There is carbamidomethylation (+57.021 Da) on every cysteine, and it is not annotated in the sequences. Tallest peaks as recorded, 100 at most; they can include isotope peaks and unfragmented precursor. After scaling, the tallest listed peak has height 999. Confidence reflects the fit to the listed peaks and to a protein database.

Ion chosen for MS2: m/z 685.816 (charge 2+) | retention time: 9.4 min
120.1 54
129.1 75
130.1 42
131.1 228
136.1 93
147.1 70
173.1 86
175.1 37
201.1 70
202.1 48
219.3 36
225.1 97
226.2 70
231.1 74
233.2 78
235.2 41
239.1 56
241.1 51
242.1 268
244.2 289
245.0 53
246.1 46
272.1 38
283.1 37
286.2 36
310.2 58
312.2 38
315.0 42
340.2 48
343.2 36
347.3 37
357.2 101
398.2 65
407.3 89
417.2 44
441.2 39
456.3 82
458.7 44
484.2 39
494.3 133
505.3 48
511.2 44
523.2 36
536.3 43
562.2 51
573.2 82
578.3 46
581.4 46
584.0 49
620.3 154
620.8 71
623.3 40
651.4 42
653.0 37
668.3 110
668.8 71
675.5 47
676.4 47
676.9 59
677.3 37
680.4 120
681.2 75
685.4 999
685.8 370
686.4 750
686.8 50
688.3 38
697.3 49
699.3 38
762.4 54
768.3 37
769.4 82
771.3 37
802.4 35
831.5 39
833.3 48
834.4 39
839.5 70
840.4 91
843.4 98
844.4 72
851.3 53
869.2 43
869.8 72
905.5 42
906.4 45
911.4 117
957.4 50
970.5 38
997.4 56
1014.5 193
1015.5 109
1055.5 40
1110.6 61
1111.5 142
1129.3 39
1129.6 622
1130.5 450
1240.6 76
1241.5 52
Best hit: IQDGNYGESYPK, 99%
Modified residues: none
Elemental formula: C60H87N15O22
Intensity explained: 36%
Cleavages seen: 10 of 11
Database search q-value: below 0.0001
Protein: Restriction modification system DNA specificity domain (Nmar_0607, A9A374)
Location: 35-46
Organism: Nitrosopumilus maritimus
Measured neutral mass: 1369.617 Da
Peak assignments:
m/z 147.1: y1
m/z 244.2: y2
m/z 407.3: y3
m/z 494.3: y4
m/z 623.3: y5
m/z 680.4: y6
m/z 843.4: y7
m/z 957.4: y8
m/z 1014.5: y9
m/z 1129.6: y10
m/z 242.1: b2
m/z 357.2: b3
m/z 129.1: y1-H2O
m/z 997.4: y9-NH3
m/z 1111.5: y10-H2O
m/z 1240.6: y11-NH3
m/z 225.1: b2-NH3
m/z 340.2: b3-NH3
m/z 511.2: b5-NH3
m/z 1110.6: b10-NH3
m/z 676.9: p-H2O^2+
m/z 136.1: immonium Y
m/z 1015.5: y9 iso1
m/z 1130.5: y10 iso1
m/z 1241.5: y11-NH3 iso1

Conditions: Organism of origin: Nitrosopumilus maritimus SCM1. Conditions of this sample: strain: SCM1; material: whole cells; medium: trace metal clean medium with 1 mM ammonia. Digestion was done with trypsin. The instrument was Orbitrap Fusion. Low-resolution MS/MS; allow 0.5 m/z on fragment masses.